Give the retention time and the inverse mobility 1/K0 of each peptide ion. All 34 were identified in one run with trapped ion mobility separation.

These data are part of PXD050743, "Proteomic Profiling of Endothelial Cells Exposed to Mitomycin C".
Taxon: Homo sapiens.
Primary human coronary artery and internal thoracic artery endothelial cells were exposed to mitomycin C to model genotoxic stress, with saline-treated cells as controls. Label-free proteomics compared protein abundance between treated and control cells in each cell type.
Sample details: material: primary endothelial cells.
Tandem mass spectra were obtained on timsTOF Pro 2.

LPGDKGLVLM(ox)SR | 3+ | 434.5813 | 21.7 min | 0.771
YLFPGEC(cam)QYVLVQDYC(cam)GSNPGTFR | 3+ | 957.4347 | 53.8 min | 1.129
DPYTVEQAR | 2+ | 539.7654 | 11.4 min | 0.870
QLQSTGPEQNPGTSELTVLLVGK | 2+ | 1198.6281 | 52.9 min | 1.305
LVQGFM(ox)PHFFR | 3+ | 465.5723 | 37.5 min | 0.790
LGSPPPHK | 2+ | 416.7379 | 6.2 min | 0.778
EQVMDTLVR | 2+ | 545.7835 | 25.1 min | 0.864
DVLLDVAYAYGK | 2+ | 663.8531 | 47.9 min | 1.016
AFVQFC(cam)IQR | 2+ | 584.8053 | 36.9 min | 0.898
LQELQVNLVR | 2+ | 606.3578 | 35.1 min | 0.924
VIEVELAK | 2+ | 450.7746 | 24.8 min | 0.810
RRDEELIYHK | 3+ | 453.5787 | 8.6 min | 0.758
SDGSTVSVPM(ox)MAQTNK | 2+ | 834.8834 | 18.1 min | 1.044
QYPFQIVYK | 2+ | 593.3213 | 39.7 min | 0.932
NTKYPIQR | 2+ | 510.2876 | 8.6 min | 0.869
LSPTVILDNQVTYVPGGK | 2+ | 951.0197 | 46.7 min | 1.132
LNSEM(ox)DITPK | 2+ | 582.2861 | 12.1 min | 0.880
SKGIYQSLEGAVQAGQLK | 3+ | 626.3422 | 37.3 min | 0.931
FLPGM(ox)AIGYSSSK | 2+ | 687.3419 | 27.7 min | 0.962
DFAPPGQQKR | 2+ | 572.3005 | 10.2 min | 0.888
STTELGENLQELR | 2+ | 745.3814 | 29.8 min | 1.023
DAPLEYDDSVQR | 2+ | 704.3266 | 19.1 min | 0.977
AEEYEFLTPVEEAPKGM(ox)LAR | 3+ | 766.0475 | 41.1 min | 1.006
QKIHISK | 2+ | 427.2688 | 6.2 min | 0.794
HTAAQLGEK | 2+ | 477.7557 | 6.2 min | 0.831
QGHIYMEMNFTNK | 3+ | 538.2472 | 28.3 min | 0.787
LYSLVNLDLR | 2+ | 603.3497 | 50.3 min | 0.912
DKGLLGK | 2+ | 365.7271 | 9.7 min | 0.715
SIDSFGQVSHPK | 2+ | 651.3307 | 16.0 min | 1.002
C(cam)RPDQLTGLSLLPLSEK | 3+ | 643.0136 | 50.7 min | 0.839
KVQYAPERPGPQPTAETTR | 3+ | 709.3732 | 11.5 min | 0.958
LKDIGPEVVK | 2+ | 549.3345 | 17.6 min | 0.888
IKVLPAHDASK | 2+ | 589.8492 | 9.6 min | 0.904
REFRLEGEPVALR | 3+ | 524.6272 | 28.1 min | 0.800